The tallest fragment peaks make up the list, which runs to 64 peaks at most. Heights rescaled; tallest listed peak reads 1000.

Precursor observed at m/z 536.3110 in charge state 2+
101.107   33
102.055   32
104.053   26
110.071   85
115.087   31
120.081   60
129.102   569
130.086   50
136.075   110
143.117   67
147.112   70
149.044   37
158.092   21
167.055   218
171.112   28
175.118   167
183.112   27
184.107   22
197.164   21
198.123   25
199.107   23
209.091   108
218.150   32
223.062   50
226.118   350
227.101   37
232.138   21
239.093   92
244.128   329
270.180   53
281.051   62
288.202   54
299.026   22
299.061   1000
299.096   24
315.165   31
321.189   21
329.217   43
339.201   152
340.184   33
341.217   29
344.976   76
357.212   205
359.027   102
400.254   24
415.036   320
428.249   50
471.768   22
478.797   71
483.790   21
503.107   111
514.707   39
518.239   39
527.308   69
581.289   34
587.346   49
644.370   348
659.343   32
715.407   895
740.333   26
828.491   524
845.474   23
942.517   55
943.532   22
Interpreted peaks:
* 175.118 = y1+
* 288.202 = y2+
* 587.346 = y5+
* 644.370 = y6+
* 715.407 = y7+
* 828.491 = y8+
* 478.797 = y9++
* 244.128 = b2+
* 357.212 = b3+
* 428.249 = b4+
* 158.092 = y1-NH3+
* 226.118 = b2-H2O+
* 227.101 = b2-NH3+
* 339.201 = b3-H2O+
* 340.184 = b3-NH3+
* 329.217 = a3+
* 400.254 = a4+
* 527.308 = precursor-H2O++
* 101.107 = K immonium
* 102.055 = E immonium
Proposed peptide: DKIAGGEIIR [secure]
Mods: none | Elemental formula: C46H82N14O15 | Calculated monoisotopic mass: 1070.6084 Da | Precursor error: -0.9 ppm | Matched intensity: 47% | Bonds covered: 7 of 9 | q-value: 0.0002

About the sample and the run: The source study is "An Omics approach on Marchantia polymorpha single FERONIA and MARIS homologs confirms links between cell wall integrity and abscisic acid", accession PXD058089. Sample: Marchantia polymorpha. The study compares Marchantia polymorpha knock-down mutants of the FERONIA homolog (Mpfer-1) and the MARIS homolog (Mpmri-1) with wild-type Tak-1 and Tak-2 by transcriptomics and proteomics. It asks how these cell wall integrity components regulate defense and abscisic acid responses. Experimental condition: run type: fraction series; material: thallus with rhizoids; pooled conditions: Tak-1, Tak-2, Mpfer-1, Mpmri-1; extract: strong cation exchange fractionation; fraction: SCX fraction 8. The protease here was trypsin. Instrument: Q Exactive Plus (fragmentation by HCD).